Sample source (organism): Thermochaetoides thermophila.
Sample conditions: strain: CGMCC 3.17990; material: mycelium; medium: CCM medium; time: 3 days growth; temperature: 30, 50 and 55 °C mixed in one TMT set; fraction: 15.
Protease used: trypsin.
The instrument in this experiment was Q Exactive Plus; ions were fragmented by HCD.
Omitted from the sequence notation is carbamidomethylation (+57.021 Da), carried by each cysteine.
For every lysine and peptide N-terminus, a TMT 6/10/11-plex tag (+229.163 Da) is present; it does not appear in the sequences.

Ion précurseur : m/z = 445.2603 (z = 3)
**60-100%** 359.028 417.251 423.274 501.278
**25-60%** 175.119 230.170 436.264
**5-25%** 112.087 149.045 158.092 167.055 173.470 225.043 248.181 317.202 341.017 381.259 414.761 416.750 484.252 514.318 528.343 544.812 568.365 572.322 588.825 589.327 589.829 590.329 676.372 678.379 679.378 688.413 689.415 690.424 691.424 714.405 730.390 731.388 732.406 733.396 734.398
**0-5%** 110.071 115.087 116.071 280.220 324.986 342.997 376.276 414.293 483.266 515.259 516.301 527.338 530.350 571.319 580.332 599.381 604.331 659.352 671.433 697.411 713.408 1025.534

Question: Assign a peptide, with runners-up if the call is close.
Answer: KMDPTGAR, probability 98%

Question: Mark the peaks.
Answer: 112.087 imm R-NH3, 158.092 y1-NH3+, 175.119 y1+, 230.170 whole tag, 417.251 b3++, 483.266 y5-H2O+, 484.252 y5-NH3+, 501.278 y5+, 516.301 b5++, 544.812 b6++, 580.332 b7++

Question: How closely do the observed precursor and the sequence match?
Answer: The theoretical value, m/z 445.2603, yields a relative error of +0.1 ppm.

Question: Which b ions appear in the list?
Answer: b3, b5, b6 and b7.